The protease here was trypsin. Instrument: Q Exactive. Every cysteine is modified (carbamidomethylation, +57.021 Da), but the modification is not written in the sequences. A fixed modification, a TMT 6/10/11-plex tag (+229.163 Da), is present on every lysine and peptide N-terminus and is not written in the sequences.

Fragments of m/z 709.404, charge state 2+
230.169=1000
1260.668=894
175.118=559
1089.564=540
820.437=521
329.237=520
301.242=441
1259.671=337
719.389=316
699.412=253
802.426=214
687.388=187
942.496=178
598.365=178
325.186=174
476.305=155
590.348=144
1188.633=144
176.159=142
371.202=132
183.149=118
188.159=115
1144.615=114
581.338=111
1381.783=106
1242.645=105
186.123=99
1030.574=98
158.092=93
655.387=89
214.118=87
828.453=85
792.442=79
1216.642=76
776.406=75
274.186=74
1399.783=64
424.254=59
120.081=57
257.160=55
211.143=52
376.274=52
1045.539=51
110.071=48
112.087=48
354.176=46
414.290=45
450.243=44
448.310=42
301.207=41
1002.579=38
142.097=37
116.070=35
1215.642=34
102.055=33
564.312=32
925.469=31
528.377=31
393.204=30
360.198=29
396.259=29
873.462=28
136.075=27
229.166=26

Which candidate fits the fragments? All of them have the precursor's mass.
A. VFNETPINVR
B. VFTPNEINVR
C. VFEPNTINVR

(A)
Looking at matched b and y ions, we get 14 for A, 8 for B and 8 for C.

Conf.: 99%
Peak labels: 175.118: y1; 274.186: y2; 598.365: y5; 699.412: y6; 828.453: y7; 942.496: y8; 1089.564: y9; 329.237: b1; 476.305: b2; 590.348: b3; 719.389: b4; 820.437: b5; 1030.574: b7; 1144.615: b8; 158.092: y1-NH3; 257.160: y2-NH3; 371.202: y3-NH3; 581.338: y5-NH3; 925.469: y8-NH3; 802.426: b5-H2O; 301.242: a1; 448.310: a2; 792.442: a5; 1002.579: a7; 183.149: int(PI-CO); 186.123: int(NV-CO); 211.143: int(PI); 214.118: int(NV); 325.186: int(PIN); 424.254: int(PINV); 102.055: immonium E; 112.087: immonium R-NH3; 120.081: immonium F; 230.169: whole tag